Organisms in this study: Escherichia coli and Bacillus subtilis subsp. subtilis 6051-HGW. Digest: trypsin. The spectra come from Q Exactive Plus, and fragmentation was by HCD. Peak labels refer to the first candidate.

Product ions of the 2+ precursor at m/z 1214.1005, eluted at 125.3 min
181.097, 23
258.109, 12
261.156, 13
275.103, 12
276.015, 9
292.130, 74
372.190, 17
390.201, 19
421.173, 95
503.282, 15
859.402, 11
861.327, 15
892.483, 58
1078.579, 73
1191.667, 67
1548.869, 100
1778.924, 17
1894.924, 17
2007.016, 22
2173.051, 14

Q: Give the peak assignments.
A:
mz,ion
261.156,y2
390.201,y3
503.282,y4
892.483,y7
1078.579,y9
1191.667,y10
1548.869,y13
1778.924,y15
292.130,b2
421.173,b3
372.190,y3-H2O
275.103,b2-NH3
861.327,b7-H2O
258.109,QE internal

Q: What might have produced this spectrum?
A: YQELDDDPFILSVFELLENK
How sure: near certain, 99%
Alternatives: none

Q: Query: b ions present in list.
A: b2 and b3.

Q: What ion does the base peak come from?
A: The ion y13 gives the peak at m/z 1548.869; it corresponds to the last 13 residues (PFILSVFELLENK), charge 1+.

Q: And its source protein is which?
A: Immunity protein WapI (wapI, Q07836, Bacillus subtilis), residues 18 to 37.

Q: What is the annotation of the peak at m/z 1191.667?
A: m/z: 1191.667 | Ion: y10 | Description: the last 10 residues (LSVFELLENK), charge 1+